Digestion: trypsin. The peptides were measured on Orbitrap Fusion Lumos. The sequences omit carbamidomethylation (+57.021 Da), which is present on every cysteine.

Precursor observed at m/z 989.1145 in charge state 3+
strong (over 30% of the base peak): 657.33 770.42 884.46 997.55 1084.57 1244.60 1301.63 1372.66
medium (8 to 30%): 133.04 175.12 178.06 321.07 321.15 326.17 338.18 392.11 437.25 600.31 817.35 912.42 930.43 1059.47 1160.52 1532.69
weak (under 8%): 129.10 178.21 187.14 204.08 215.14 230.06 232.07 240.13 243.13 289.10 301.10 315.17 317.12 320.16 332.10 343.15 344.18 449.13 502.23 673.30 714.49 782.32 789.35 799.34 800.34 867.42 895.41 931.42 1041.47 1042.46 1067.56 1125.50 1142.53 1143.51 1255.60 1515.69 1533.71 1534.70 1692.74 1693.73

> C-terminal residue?
R, that is, arginine.

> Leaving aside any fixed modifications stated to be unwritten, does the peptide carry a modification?
The answer is no.

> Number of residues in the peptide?
25 residues.

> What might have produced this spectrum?
EKENGCVLETLCCAGCSLNLGYVYR (99%)

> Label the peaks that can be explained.
133.04 -> immonium C(cam) | 175.12 -> y1 | 187.14 -> internal TL-CO | 204.08 -> internal CA-CO | 215.14 -> internal TL | 232.07 -> internal CA | 240.13 -> b2-H2O | 243.13 -> internal LE | 289.10 -> internal CAG | 315.17 -> internal SLN | 317.12 -> internal GCV | 321.07 -> internal CC | 321.15 -> y2-NH3 | 326.17 -> internal LET-H2O | 332.10 -> internal NGC | 338.18 -> y2 | 344.18 -> internal LET | 392.11 -> internal CCA | 437.25 -> y3 | 502.23 -> internal CVLE | 600.31 -> y4 | 657.33 -> y5 | 770.42 -> y6 | 789.35 -> a7 | 799.34 -> b7-H2O | 800.34 -> b7-H2O M+1 | 817.35 -> b7 | 884.46 -> y7 | 912.42 -> b8-H2O | 930.43 -> b8 | 997.55 -> y8 | 1041.47 -> b9-H2O | 1042.46 -> b9-NH3 | 1059.47 -> b9 | 1067.56 -> y9-NH3 | 1084.57 -> y9 | 1160.52 -> b10 | 1244.60 -> y10 | 1255.60 -> b11-H2O | 1301.63 -> y11 | 1372.66 -> y12 | 1532.69 -> y13 | 1692.74 -> y14 | 1693.73 -> y14 M+1

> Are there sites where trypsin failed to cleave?
1 left uncut: after K2.

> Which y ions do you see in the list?
y1, y2, y3, y4, y5, y6, y7, y8, y9, y10, y11, y12, y13 and y14.

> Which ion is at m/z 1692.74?
mz=1692.74; ion=y14; description=the last 14 residues (CCAGCSLNLGYVYR), charge 1+